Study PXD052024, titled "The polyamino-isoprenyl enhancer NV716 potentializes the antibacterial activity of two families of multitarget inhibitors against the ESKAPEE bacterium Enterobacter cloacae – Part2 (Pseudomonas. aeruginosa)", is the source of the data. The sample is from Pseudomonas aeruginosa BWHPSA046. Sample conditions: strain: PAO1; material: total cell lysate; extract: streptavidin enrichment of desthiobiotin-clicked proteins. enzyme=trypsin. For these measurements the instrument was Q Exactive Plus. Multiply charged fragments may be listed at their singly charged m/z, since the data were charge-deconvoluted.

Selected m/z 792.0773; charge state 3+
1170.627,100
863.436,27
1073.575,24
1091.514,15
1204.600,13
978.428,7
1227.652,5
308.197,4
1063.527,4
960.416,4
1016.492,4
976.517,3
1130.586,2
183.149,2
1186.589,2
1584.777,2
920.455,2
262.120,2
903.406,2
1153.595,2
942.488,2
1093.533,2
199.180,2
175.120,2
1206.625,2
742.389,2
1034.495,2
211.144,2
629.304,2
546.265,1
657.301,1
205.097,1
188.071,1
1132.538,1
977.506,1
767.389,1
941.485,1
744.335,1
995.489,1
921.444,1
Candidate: EYLGH(cam)SSFLLPPLPNTQFTR (25%); else (cam)-EYLGHSSFLLPPLPNTQFTR (5%); else E(cam)YLGHSSFLLPPLPNTQFTR (5%)
Precursor neutral mass: 2373.210 Da
Fragment ions, assuming the first:
175.120: y1
183.149: internal LP-CO
211.144: internal LP
308.197: internal LPP
546.265: b9 2+
629.304: a5
657.301: b5
744.335: b6
863.436: y7
960.416: b8-H2O
976.517: y8
978.428: b8
1063.527: a9
1073.575: y9
1091.514: b9
1153.595: y10-NH3
1170.627: y10
1186.589: b10-H2O
1204.600: b10